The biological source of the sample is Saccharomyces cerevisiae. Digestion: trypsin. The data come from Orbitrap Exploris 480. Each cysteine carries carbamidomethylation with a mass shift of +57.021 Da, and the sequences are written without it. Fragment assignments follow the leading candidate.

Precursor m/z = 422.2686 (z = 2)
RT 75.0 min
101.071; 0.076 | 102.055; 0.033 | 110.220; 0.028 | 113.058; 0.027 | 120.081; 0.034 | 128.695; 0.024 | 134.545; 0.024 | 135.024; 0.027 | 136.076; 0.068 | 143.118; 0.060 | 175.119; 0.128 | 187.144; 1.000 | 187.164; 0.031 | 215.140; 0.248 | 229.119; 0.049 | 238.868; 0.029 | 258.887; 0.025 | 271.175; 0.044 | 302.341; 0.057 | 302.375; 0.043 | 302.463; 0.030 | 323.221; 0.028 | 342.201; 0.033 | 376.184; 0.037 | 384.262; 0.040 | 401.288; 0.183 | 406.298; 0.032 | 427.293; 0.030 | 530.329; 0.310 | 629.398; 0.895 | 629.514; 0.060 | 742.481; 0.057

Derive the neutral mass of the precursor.
842.523 Da, from (m/z − 1.00728) × 2.

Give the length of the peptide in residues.
Length: 7 residues.

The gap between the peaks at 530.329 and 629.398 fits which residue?
The difference is 99.069, which corresponds to valine (V), residue mass 99.068.

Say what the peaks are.
175.119 (y1 +R); 401.288 (y3 +LI); 530.329 (y4 +E); 629.398 (y5 +V); 742.481 (y6 +L); 215.140 (b2 +TL); 271.175 (y2-NH3); 384.262 (y3-NH3); 187.144 (a2); 229.119 (int(VE)); 342.201 (int(LVE)); 102.055 (imm. E)

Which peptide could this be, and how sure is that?
TLVELIR
Probability correct: 99%
Other possibilities: nothing close

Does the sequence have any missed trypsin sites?
Zero missed sites.

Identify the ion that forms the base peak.
The ion a2 gives the peak at m/z 187.144; it corresponds to the first 2 residues (TL), charge 1+, minus CO.